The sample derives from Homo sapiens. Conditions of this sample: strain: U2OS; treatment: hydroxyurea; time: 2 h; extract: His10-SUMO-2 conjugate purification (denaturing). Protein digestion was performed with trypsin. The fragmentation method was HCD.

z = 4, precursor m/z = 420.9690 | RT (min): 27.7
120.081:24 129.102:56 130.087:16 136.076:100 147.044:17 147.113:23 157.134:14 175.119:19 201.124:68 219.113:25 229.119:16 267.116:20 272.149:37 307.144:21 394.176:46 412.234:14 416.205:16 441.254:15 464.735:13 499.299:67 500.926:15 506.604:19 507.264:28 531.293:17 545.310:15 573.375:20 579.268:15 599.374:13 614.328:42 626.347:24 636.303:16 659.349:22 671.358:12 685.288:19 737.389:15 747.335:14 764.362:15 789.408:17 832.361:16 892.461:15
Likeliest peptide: YMRQPIKQELSC(+57.02)K (0.99)
Elemental formula: C72H121N21O21S2; Precursor mass error: -1.1 ppm; Cleavages seen: 9 of 12; From protein: Zinc finger protein ZIC 3 (ZIC3, O60481); Protein positions: 242-254; Residues whose order the peaks leave open: M2-Q4, P5-I6
Fragment ions:
ion	m/z
y1-H2O	129.102
y1-NH3	130.087
Imm-Y	136.076
y1	147.113
a2	267.116
y2	307.144
y3	394.176
int MRQ	416.205
y12^3	506.604
y4	507.264
b4	579.268
y5	636.303
y6-NH3	747.335
y6	764.362
b6	789.408
y7	892.461